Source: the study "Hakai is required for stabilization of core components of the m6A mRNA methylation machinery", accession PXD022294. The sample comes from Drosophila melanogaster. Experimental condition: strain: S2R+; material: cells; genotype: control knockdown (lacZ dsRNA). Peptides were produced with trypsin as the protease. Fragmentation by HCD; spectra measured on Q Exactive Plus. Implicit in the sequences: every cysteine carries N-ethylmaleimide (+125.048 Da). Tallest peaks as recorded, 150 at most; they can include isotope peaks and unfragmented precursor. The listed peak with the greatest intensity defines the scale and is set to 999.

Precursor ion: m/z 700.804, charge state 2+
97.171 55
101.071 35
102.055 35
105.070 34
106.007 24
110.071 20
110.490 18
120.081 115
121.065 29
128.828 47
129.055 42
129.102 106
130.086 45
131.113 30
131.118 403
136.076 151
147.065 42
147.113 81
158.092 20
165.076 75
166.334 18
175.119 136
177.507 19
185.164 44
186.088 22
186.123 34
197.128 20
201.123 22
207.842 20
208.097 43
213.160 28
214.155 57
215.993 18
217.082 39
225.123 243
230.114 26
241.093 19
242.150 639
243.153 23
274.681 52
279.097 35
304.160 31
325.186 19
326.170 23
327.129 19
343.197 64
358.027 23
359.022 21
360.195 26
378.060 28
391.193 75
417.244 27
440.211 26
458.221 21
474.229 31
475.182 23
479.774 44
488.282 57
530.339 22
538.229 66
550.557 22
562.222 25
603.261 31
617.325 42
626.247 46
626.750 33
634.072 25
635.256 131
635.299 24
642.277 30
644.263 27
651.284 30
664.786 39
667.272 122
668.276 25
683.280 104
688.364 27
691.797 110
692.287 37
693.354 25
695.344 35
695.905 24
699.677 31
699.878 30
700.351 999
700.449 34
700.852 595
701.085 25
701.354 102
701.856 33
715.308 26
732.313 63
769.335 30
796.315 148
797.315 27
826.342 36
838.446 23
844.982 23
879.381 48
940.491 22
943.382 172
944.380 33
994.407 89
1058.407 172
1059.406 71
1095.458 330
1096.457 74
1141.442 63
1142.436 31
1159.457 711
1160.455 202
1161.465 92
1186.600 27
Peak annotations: 175.119 -> y1+ +R | 304.160 -> y2+ +E | 391.193 -> y3+ +S | 538.229 -> y4+ +M[+15.9949] | 667.272 -> y5+ +E | 796.315 -> y6+ +E | 943.382 -> y7+ +F | 1058.407 -> y8+ +D | 1159.457 -> y9+ +T | 644.263 -> y10++ +Q | 242.150 -> b2+ +LQ | 343.197 -> b3+ +T | 458.221 -> b4+ +D | 158.092 -> y1-NH3+ | 474.229 -> y4-CH4SO+ | 732.313 -> y6-CH4SO+ | 879.381 -> y7-CH4SO+ | 994.407 -> y8-CH4SO+ | 1095.458 -> y9-CH4SO+ | 1141.442 -> y9-H2O+ | 635.256 -> y10-H2O++ | 225.123 -> b2-NH3+ | 325.186 -> b3-H2O+ | 326.170 -> b3-NH3+ | 440.211 -> b4-H2O+ | 214.155 -> a2+ | 691.797 -> prec-H2O++ | 692.287 -> prec-NH3++ | 217.082 -> int(TD) | 230.114 -> int(QT) | 101.071 -> imm Q | 102.055 -> imm E | 120.081 -> imm F | 243.153 -> b2+ isotope | 668.276 -> y5+ isotope | 797.315 -> y6+ isotope | 944.380 -> y7+ isotope | 1059.406 -> y8+ isotope | 1096.457 -> y9-CH4SO+ isotope | 1142.436 -> y9-H2O+ isotope | 1160.455 -> y9+ isotope | 1161.465 -> y9+ 2nd isotope
Sequences that fit:
  LQTDFEEM[+15.9949]SER (0.99)
PTMs: oxidation on M8 | Share of listed intensity explained: 50% | From protein: Kinesin-like kinetochore motor protein CENP-meta (cmet, Q9NCG0) | Location: 1162-1172 | Protein's organism: Drosophila melanogaster | Order not fixed by the main ion series: none